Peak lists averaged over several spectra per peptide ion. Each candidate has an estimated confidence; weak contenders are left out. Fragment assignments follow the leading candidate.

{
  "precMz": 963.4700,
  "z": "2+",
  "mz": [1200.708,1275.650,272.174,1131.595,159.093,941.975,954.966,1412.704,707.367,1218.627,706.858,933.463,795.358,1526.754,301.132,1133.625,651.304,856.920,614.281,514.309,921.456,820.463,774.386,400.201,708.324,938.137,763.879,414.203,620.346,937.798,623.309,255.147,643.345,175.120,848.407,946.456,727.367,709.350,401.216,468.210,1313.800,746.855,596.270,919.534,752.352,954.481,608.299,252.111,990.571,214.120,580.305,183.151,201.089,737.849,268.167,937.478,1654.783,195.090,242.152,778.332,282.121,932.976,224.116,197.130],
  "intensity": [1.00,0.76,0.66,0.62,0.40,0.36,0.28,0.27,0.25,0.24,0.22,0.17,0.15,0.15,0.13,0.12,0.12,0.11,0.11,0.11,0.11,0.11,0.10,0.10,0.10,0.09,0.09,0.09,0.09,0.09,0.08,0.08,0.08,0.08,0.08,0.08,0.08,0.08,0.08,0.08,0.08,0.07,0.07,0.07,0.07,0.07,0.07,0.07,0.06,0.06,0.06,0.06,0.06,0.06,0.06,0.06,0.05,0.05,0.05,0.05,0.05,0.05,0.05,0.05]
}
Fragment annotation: y1 at 175.12 | y2 at 272.17 | y3 at 401.22 | y5 at 643.35 | y6 at 774.39 | y7 at 921.46 | y9 at 1131.60 | y10 at 1218.63 | y11 at 1275.65 | y12 at 1412.70 | y12^2+ at 706.86 | y13 at 1526.75 | y13^2+ at 763.88 | y14^2+ at 856.92 | b2 at 214.12 | b3 at 400.20 | b5 at 651.30 | b6 at 708.32 | b7 at 795.36 | b14 at 1654.78 | y2-NH3 at 255.15 | y14-NH3^2+ at 848.41 | b7-NH3 at 778.33 | a5 at 623.31 | precursor-NH3^2+ at 954.97 | internal HG at 195.09 | internal NH-CO at 224.12 | internal NH at 252.11 | internal HGS at 282.12 | internal WN at 301.13 | W immonium at 159.09 | y12^2+ iso1 at 707.37
Peptide: (+43.01)-GIWNHGSPLFMEIEPR
Chance of being right: 99%
Modifications: carbamylation on the N-terminus
Chemical formula: C87H128N24O24S
Protein: Nucleoside-specific channel-forming protein Tsx (tsx, P0A927)
Protein positions: 90-105
Organism: Escherichia coli
Order not fixed by the main ion series: G1-I2, P8-L9, E12-I13

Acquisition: The sample was sourced from Escherichia coli. The experiment used HCD for fragmentation.